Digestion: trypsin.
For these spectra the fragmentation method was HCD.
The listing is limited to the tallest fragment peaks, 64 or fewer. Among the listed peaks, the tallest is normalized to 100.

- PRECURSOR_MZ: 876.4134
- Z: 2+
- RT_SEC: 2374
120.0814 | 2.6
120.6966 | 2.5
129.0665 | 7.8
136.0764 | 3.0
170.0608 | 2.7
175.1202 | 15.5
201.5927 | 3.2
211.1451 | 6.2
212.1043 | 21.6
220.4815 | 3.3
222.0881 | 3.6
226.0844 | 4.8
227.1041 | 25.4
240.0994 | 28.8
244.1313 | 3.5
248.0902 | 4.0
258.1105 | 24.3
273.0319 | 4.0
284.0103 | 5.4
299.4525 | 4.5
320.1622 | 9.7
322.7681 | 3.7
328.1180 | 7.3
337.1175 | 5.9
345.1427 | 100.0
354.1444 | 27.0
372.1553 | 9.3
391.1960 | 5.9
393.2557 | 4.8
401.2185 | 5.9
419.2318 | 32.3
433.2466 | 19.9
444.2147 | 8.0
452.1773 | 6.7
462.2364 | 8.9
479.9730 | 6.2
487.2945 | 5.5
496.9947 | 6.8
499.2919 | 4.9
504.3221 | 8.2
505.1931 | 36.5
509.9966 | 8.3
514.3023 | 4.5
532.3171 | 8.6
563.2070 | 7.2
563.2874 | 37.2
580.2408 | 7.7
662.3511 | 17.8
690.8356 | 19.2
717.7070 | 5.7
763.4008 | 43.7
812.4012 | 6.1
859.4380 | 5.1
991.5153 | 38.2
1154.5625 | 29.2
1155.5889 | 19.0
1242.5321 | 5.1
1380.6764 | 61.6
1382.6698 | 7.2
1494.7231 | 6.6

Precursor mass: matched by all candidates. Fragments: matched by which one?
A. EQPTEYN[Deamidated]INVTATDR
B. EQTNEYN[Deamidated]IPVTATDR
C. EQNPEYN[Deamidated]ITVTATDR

Option C, EQNPEYN[Deamidated]ITVTATDR. Matched b and y ions: 7 for A, 7 for B and 13 for C.

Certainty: 0.99
Fragment ions: y1 at 175.1202, y3 at 391.1960, y4 at 462.2364, y5 at 563.2874, y6 at 662.3511, y7 at 763.4008, y9 at 991.5153, y10 at 1154.5625, y12 at 1380.6764, y12²⁺ at 690.8356, y13 at 1494.7231, b2 at 258.1105, b3 at 372.1553, b2-H2O at 240.0994, b3-H2O at 354.1444, b4-NH3 at 452.1773, b5-H2O at 580.2408, NP internal at 212.1043, PE internal at 227.1041, PEYN[Deamidated] internal at 505.1931, Imm-Y at 136.0764